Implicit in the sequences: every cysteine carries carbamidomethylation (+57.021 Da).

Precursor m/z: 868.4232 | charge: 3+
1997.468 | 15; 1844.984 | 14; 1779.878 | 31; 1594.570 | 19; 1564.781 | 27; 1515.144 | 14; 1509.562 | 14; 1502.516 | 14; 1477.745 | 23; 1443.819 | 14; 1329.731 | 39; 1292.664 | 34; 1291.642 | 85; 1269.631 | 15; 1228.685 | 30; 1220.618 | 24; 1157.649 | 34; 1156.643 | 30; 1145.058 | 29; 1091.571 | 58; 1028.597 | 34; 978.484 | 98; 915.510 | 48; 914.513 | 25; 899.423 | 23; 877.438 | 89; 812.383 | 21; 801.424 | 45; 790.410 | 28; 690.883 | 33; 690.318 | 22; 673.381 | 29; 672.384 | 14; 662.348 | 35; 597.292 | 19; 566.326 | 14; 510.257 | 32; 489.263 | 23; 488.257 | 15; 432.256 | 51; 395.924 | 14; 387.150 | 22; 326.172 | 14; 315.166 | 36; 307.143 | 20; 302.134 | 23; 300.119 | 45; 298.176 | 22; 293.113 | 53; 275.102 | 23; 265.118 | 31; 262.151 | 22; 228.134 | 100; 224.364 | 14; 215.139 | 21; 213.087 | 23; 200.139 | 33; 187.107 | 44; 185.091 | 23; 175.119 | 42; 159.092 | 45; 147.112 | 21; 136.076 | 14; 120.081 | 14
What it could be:
- [Carbamyl]-AISPDSPISQSWAEITSQTEGLSR	99%
Precursor error: -1.3 ppm
Share of listed intensity explained: 54%
Bonds covered: 15 of 23
Residues whose order the peaks leave open: A1-I2, P4-I8, S9-Q10, T19-E20, G21-L22
Marked peaks: 228.134 is b2, 978.484 is y9, 877.438 is y8, 1291.642 is y12, 1091.571 is y10, 432.256 is y4, 159.092 is imm W, 300.119 is int. SPD, 175.119 is y1, 315.166 is b3, 662.348 is y6, 200.139 is a2, 510.257 is int. PDSPI, 1779.878 is y16, 1145.058 is y21²⁺, 790.410 is y7, 1564.781 is y14, 1220.618 is y11, 1477.745 is y13, 185.091 is int. SP, 213.087 is int. PD, 262.151 is y2, 298.176 is int. ISP, 387.150 is int. SPDS, 215.139 is int. IT, 597.292 is int. PDSPIS

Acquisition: The sample material stems from Homo sapiens. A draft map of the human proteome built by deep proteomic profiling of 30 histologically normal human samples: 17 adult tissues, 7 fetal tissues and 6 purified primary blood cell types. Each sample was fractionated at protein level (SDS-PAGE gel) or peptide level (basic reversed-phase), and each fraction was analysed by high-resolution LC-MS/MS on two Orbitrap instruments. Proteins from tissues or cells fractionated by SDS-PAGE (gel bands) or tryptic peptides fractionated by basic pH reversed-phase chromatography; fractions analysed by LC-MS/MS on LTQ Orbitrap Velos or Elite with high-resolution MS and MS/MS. Sample conditions: clinical group: histologically normal; time: adult; material: monocytes; extract: basic reversed-phase peptide fractionation; method: basic reversed-phase fractionation, LTQ Orbitrap Elite; fraction: 24. Digestion protease: trypsin. These are HCD spectra.